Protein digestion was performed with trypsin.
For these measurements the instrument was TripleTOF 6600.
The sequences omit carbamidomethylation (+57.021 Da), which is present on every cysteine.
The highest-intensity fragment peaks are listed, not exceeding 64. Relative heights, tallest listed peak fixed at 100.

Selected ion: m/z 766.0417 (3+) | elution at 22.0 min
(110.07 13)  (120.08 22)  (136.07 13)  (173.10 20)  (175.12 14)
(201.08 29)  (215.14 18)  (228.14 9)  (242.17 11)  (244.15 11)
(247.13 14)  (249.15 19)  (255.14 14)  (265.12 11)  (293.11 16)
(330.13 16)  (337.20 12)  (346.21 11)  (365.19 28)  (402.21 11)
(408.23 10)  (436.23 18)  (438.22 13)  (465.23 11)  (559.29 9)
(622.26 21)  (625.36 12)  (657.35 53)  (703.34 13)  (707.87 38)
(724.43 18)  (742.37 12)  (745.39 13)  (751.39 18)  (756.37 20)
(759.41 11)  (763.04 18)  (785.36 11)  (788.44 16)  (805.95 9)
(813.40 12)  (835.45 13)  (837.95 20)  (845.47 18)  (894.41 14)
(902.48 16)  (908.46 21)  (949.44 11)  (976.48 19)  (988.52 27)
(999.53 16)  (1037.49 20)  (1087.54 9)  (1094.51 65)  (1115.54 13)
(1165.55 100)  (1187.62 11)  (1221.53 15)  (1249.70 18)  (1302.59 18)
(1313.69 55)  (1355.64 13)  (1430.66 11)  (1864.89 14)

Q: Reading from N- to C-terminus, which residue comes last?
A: Arginine, written R.

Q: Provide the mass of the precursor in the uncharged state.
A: Mass (neutral) 2295.103 Da, computed as (m/z − 1.00728) × 3.

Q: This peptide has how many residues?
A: It has 20 residues.

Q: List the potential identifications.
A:
1. AEEYEFLTPVEEAPKGM(ox)LAR - 99%

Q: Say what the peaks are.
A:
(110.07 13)[?]  (120.08 22)[F immonium]  (136.07 13)[Y immonium]  (173.10 20)[?]  (175.12 14)[y1]
(201.08 29)[b2]  (215.14 18)[?]  (228.14 9)[?]  (242.17 11)[?]  (244.15 11)[?]
(247.13 14)[?]  (249.15 19)[?]  (255.14 14)[?]  (265.12 11)[?]  (293.11 16)[?]
(330.13 16)[b3]  (337.20 12)[?]  (346.21 11)[?]  (365.19 28)[?]  (402.21 11)[?]
(408.23 10)[?]  (436.23 18)[?]  (438.22 13)[?]  (465.23 11)[?]  (559.29 9)[y10(2+)]
(622.26 21)[?]  (625.36 12)[?]  (657.35 53)[y12(2+)]  (703.34 13)[?]  (707.87 38)[y13(2+)]
(724.43 18)[?]  (742.37 12)[?]  (745.39 13)[?]  (751.39 18)[?]  (756.37 20)[?]
(759.41 11)[?]  (763.04 18)[?]  (785.36 11)[?]  (788.44 16)[y7]  (805.95 9)[y15-CH4SO(2+)]
(813.40 12)[?]  (835.45 13)[?]  (837.95 20)[y15(2+)]  (845.47 18)[?]  (894.41 14)[?]
(902.48 16)[y16(2+)]  (908.46 21)[?]  (949.44 11)[?]  (976.48 19)[?]  (988.52 27)[y9]
(999.53 16)[?]  (1037.49 20)[?]  (1087.54 9)[?]  (1094.51 65)[?]  (1115.54 13)[?]
(1165.55 100)[?]  (1187.62 11)[?]  (1221.53 15)[?]  (1249.70 18)[y12-CH4SO]  (1302.59 18)[?]
(1313.69 55)[y12]  (1355.64 13)[?]  (1430.66 11)[?]  (1864.89 14)[?]

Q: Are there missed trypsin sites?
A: Count: 1. Location: after K15.